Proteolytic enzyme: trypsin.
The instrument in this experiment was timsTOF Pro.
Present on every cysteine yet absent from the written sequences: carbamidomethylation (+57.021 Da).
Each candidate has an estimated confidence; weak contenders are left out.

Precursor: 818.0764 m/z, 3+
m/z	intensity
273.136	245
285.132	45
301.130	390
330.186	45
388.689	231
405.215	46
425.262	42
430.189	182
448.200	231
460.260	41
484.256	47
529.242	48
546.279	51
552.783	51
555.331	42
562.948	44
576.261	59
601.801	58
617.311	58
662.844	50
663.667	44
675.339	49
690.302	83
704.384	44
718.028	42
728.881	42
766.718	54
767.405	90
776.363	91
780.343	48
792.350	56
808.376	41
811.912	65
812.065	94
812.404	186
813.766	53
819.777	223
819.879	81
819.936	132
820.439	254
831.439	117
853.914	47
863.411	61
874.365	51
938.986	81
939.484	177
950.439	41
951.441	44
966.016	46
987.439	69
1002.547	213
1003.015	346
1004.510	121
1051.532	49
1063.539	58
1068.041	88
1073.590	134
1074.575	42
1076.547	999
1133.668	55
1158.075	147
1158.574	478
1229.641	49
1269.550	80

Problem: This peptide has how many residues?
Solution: 20 residues.

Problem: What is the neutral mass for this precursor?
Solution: Applying (m/z − 1.00728) × 3 yields 2451.207 Da.

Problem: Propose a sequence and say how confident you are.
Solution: HYFQNTQAIVYVIDANDRER (very high, 99%)

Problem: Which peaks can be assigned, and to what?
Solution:
460.260  y3
675.339  y11++
767.405  y13++
831.439  y14++
938.986  y16++
1003.015  y17++
1076.547  y18++
718.028  y18+++
1158.075  y19++
301.130  b2
448.200  b3
576.261  b4
690.302  b5
601.801  b10++
1068.041  y18-NH3++
430.189  b3-H2O
273.136  a2
812.065  p-H2O+++
812.404  p-NH3+++
939.484  y16++ isotope